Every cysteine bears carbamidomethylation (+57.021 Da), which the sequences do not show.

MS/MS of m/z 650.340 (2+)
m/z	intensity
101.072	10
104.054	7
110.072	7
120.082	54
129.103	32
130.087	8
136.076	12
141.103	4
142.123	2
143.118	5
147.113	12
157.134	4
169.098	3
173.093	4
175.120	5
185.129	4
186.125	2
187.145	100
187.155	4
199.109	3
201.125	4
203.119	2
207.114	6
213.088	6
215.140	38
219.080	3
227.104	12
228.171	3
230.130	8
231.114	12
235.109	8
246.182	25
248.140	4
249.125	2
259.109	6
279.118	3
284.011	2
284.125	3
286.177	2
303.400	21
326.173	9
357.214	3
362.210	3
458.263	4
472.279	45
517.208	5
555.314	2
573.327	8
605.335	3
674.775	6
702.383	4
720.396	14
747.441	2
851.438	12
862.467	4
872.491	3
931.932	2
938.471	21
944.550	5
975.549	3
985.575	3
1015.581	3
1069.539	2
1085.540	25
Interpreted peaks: 147.113 y1+ +K, 246.182 y2+ +V, 472.279 y4+ +PE, 573.327 y5+ +T, 720.396 y6+ +F, 851.438 y7+ +M, 938.471 y8+ +S, 1085.540 y9+ +F, 215.140 b2+ +TL, 362.210 b3+ +F, 129.103 y1-H2O+, 130.087 y1-NH3+, 228.171 y2-H2O+, 357.214 y3-H2O+, 555.314 y5-H2O+, 702.383 y6-H2O+, 187.145 a2+, 199.109 internal TP, 207.114 internal FS-CO, 219.080 internal SM, 227.104 internal PE, 231.114 internal FT-H2O, 235.109 internal FS, 249.125 internal FT, 279.118 internal MF, 326.173 internal PEV, 104.054 Imm-M, 120.082 Imm-F
Call: TLFSMFTPEVK
Estimated confidence: high, 99%
Cleavages seen: 8 of 10; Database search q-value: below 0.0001; Protein's organism: Drosophila melanogaster; Observed mass: 1298.665 Da; Stretches of unproven order: T1-L2, P8-E9

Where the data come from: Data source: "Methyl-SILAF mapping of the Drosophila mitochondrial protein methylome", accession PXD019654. The sample originates from Drosophila melanogaster. The enzyme used for digestion was trypsin. Fragmentation used: HCD.